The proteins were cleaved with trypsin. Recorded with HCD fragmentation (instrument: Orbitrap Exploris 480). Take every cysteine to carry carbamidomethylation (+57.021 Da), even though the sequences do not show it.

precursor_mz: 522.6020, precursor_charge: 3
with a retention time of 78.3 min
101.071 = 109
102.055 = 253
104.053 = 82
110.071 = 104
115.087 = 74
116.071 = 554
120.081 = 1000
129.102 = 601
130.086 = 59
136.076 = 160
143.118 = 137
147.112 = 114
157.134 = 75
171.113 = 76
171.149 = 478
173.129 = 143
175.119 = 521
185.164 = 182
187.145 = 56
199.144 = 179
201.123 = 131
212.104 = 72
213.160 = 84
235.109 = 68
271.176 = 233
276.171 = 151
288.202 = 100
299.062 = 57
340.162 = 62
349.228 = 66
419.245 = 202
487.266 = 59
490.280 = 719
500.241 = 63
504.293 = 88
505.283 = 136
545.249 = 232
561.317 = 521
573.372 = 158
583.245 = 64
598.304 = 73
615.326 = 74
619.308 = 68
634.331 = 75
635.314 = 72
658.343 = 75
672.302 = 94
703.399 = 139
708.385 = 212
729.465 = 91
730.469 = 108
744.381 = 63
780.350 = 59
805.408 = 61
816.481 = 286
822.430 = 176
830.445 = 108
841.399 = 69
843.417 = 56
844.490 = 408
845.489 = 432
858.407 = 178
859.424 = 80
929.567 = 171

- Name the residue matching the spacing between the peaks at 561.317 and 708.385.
  The difference is 147.068, which corresponds to phenylalanine (F), residue mass 147.068.

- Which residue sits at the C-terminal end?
  It is arginine (R).

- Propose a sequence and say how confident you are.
    KFPNQENFAAMIR, very high, 99%

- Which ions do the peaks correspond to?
  175.119 -> y1, 288.202 -> y2, 419.245 -> y3, 490.280 -> y4, 561.317 -> y5, 708.385 -> y6, 822.430 -> y7, 276.171 -> b2, 487.266 -> b4, 615.326 -> b5, 858.407 -> b7, 271.176 -> y2-NH3, 805.408 -> y7-NH3, 598.304 -> b5-NH3, 340.162 -> internal PNQ, 583.245 -> internal PNQEN, 101.071 -> imm. Q, 102.055 -> imm. E, 104.053 -> imm. M, 120.081 -> imm. F